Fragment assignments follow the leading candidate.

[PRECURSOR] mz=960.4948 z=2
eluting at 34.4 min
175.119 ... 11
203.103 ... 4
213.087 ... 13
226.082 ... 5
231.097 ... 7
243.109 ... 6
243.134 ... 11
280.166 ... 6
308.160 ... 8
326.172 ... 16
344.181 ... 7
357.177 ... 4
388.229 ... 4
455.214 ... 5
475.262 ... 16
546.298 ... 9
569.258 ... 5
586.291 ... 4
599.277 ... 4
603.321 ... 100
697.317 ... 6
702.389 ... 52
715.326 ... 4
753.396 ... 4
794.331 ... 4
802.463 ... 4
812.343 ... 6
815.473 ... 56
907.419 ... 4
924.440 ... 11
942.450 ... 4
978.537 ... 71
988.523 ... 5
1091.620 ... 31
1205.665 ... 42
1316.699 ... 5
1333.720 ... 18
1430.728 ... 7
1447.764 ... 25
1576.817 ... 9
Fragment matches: y1 (175.119) | a2 (203.103) | b2-H2O (213.087) | b2 (231.097) | internal NQ (243.109) | internal LE (243.134) | b3-H2O (326.172) | b3 (344.181) | internal LEN (357.177) | y3 (388.229) | b4-H2O (455.214) | y4 (475.262) | y5 (546.298) | b5-H2O (569.258) | y6-NH3 (586.291) | y6 (603.321) | b6-H2O (697.317) | y7 (702.389) | b6 (715.326) | b7-NH3 (812.343) | y8 (815.473) | b8-H2O (924.440) | b8 (942.450) | y9 (978.537) | y10 (1091.620) | y11 (1205.665) | y12-NH3 (1316.699) | y12 (1333.720) | y13-NH3 (1430.728) | y13 (1447.764) | y14 (1576.817)
Peptide candidates:
- ETLENQNLYLVGASNVR - 0.99
PTMs: none
Elemental formula: C82H134N24O29
Calculated mass: 1918.9749 Da
Matched intensity: 93%
Bond coverage: 14 of 16
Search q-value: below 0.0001
Organism: Mus musculus
Order taken from the database: E1-T2, N15-V16

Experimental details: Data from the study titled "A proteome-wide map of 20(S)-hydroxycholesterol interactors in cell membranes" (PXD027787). Taxonomy: Mus musculus. Proteins were proteolysed with trypsin. Fragmentation was carried out by HCD.